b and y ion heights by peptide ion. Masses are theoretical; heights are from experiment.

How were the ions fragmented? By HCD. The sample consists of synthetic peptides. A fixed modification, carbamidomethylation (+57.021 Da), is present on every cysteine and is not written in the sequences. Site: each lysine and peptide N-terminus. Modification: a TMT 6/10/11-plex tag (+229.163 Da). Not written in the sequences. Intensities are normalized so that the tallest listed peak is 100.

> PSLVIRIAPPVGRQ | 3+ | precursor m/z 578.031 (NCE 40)
147.076 34 y1
278.664 9 y5 2+
303.178 5 y2
327.190 26 y6 2+
360.199 7 y3
414.255 16 b2
448.300 79 b6 2+
459.267 6 y4
504.842 26 b7 2+
527.339 65 b3
540.361 93 b8 2+
553.843 5 y10 2+
556.320 41 y5
588.887 23 b9 2+
603.378 6 y11 2+
626.407 100 b4
637.413 22 b10 2+
653.373 88 y6
686.948 26 b11 2+
703.436 7 y13 2+
715.458 38 b12 2+
739.492 25 b5
837.494 40 y8
895.593 4 b6

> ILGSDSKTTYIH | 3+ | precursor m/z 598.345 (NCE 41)
156.077 100 y1
269.161 8 y2
343.254 18 b1
456.338 9 b2
513.360 6 b3
580.358 14 b7 2+
600.392 3 b4
630.882 11 b8 2+
681.406 17 b9 2+
715.419 12 b5
762.937 8 b10 2+
802.451 2 b6
819.479 3 b11 2+

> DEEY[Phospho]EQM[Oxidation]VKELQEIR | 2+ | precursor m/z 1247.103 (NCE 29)
175.119 80 y1
288.203 99 y2
345.197 100 b1
417.246 30 y3
474.240 30 b2
545.304 29 y4
603.282 41 b3
658.388 56 y5
759.929 6 y10 2+
787.431 36 y6
846.312 19 b4
945.965 8 y12 2+
975.355 37 b5
1075.008 44 y14 2+
1144.689 29 y7
1160.047 19 b14 2+
1243.757 18 y8
1250.449 10 b7
1349.517 12 b8

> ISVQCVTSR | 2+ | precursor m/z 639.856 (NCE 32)
175.119 31 y1
262.151 6 y2
343.254 49 b1
363.199 5 y3
430.286 19 b2
462.267 4 y4
529.355 21 b3
622.298 10 y5
657.413 31 b4
750.356 17 y6
817.444 33 b5
849.425 14 y7
916.512 27 b6
936.457 100 y8
1017.560 17 b7
1104.592 16 b8

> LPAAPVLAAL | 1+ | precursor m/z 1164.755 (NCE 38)
203.139 3 y2
274.176 1 y3
343.254 100 b1
387.260 2 y4
440.307 13 b2
511.344 54 b3
582.381 51 b4
583.381 4 y6
679.434 7 b5
778.502 12 b6
822.508 1 y9
891.586 8 b7
962.624 4 b8

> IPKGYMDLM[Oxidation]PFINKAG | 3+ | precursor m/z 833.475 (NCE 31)
343.254 44 b1
399.286 4 b3 2+
427.797 2 b4 2+
488.295 21 y7 2+
504.334 8 y3
509.328 7 b5 2+
561.813 3 y8 2+
574.849 6 b6 2+
618.377 28 y4
632.362 100 b7 2+
688.904 46 b8 2+
731.461 23 y5
762.422 63 b9 2+
810.948 2 b10 2+
878.530 7 y6
884.483 8 b11 2+
941.025 3 b12 2+
975.582 61 y7
998.046 3 b13 2+
1017.650 1 b5
1078.586 22 y15 2+
1122.618 3 y8
1235.702 7 y9
1263.717 4 b7
1376.801 4 b8
1523.837 4 b9

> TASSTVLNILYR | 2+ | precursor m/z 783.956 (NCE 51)
175.119 76 y1
331.218 47 b1
338.182 14 y2
402.255 35 b2
451.266 8 y3
489.287 33 b3
564.350 6 y4
576.319 40 b4
677.367 100 b5
776.435 40 b6
791.477 3 y6
889.519 17 b7
1003.562 10 b8

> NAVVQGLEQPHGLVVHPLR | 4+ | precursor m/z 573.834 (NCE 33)
175.119 6 y1
261.661 3 y4 2+
344.213 4 b1
375.561 4 y10 3+
385.256 22 y3
415.250 54 b2
445.782 2 y8 2+
498.956 1 y13 3+
514.319 100 b3
517.963 2 y14 3+
522.315 11 y4
560.650 1 y15 3+
562.838 23 y10 2+
613.387 33 b4
621.383 6 y5
626.867 2 y11 2+
691.389 7 y12 2+
720.452 5 y6
741.446 4 b5
747.931 4 y13 2+
776.441 28 y14 2+
786.938 1 b13 2+
798.467 9 b6
836.473 2 b14 2+
840.471 6 y15 2+
886.007 1 b15 2+
890.005 3 y16 2+
890.557 9 y8
911.551 1 b7
1027.616 2 y9
1124.669 8 y10
1168.652 1 b9

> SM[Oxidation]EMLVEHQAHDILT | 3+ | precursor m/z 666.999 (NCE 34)
120.066 14 y1
233.150 23 y2
317.202 5 b1
464.238 9 b2
593.280 73 b3
598.320 2 y5
601.791 14 b8 2+
665.820 32 b9 2+
701.339 50 b10 2+
724.321 52 b4
769.868 11 b11 2+
827.382 100 b12 2+
837.405 41 b5
883.924 9 b13 2+
934.474 2 y8
936.473 14 b6
1065.516 14 b7
1202.575 2 b8

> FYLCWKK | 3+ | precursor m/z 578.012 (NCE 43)
367.270 9 y2 2+
376.276 77 y1
377.239 100 b1
460.310 15 y3 2+
540.302 92 b2
596.867 25 y5 2+
653.386 40 b3
678.399 40 y6 2+
733.534 16 y2
813.417 32 b4
919.613 9 y3
999.496 9 b5
1079.644 10 y4
1192.728 4 y5

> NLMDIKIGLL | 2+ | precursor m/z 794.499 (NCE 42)
344.213 52 b1
457.297 34 b2
587.357 44 b6 2+
588.338 20 b3
643.899 20 b7 2+
672.410 19 b8 2+
703.365 100 b4
728.952 14 b9 2+
772.549 23 y5
816.449 24 b5
885.633 13 y6
1000.660 13 y7
1131.701 15 y8